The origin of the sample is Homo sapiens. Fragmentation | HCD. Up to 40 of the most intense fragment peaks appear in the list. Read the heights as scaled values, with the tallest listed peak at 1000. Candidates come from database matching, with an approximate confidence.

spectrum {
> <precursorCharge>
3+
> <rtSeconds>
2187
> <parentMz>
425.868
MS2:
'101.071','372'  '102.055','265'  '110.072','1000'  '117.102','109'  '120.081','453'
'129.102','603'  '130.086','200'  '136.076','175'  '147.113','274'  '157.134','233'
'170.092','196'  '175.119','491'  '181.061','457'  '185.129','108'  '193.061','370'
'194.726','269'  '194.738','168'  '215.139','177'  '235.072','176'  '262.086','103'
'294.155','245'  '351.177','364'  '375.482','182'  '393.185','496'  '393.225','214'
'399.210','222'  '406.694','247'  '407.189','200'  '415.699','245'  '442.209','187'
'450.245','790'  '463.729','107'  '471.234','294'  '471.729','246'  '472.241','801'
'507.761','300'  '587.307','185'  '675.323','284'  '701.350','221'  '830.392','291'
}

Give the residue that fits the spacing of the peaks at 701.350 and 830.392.
Subtraction gives 129.042, which matches the residue mass of glutamate (E) (129.043).

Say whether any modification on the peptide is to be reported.
Yes. On the peptide: oxidation on M2.

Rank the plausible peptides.
NM(+15.99)ALENHGFAR
How sure: 99%

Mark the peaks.
175.12: y1 | 393.23: y3 | 450.25: y4 | 587.31: y5 | 294.16: y5++ | 701.35: y6 | 351.18: y6++ | 830.39: y7 | 415.70: y7++ | 472.24: y8++ | 507.76: y9++ | 262.09: b2 | 406.69: y7-H2O++ | 407.19: y7-NH3++ | 463.73: y8-NH3++ | 157.13: AL-CO internal | 185.13: AL internal | 102.06: E immonium | 110.07: H immonium | 120.08: F immonium

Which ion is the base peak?
m/z 110.072, ion H immonium, the immonium ion of histidine.

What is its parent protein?
Inter-alpha-trypsin inhibitor heavy chain H3 (ITIH3, Q06033), residues 438 to 448.

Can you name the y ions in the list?
y1, y3, y4, y5, y6, y7, y8 and y9.

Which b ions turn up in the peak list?
b2.